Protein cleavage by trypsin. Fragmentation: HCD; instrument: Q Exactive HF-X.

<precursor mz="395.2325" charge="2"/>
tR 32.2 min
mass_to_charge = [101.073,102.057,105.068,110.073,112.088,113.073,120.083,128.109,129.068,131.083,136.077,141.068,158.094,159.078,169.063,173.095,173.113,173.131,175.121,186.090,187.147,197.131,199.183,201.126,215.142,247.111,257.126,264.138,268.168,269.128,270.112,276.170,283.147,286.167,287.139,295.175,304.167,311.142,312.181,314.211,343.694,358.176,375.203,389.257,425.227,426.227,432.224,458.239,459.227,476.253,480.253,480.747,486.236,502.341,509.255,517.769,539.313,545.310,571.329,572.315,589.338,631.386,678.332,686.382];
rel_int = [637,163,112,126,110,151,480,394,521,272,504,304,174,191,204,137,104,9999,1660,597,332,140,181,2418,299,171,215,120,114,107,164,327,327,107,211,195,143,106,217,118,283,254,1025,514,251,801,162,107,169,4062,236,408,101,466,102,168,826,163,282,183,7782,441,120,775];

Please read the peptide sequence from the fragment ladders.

Precursor neutral mass is 788.450 Da (m/z 395.2325, charge state 2+).

We read the y series from the C-terminus, starting from water plus a proton (19.018):
y1 175.121: +156.103 = R
y2 304.167: +129.046 = E
y3 375.203: +71.036 = A
y4 476.253: +101.050 = T
y5 589.338: +113.085 = L/I
Beyond the last y ion, up to the whole peptide (MH+): 200.12 = maybe L/I + S, or T + V; order not shown

In the b series, reading runs from the N-terminus and begins at a proton (1.007):
b2 201.126: +200.119 = maybe L/I + S, or T + V; order not shown
b3 314.211: +113.085 = L/I

Reading, N- to C-terminus: [200.119]LTAER (unresolved stretches are given as masses). L = Leu or Ile.

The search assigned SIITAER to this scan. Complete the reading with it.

200.119 Da is SI, whose residues add up to 200.116.
Whole peptide: calculated 788.439 Da, measured 788.450.

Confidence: very strong
Labelled peaks: {"102.057": "imm(E)", "112.088": "imm(R-NH3)", "158.094": "y1-NH3", "173.095": "internal TA", "173.131": "a2", "175.121": "y1", "187.147": "internal IT-CO", "197.131": "internal IT-H2O", "201.126": "b2", "215.142": "internal IT", "286.167": "y5-H2O(2+)", "287.139": "y2-NH3", "295.175": "y5(2+)", "304.167": "y2", "314.211": "b3", "358.176": "y3-NH3", "375.203": "y3", "458.239": "y4-H2O", "459.227": "y4-NH3", "476.253": "y4", "571.329": "y5-H2O", "572.315": "y5-NH3", "589.338": "y5"}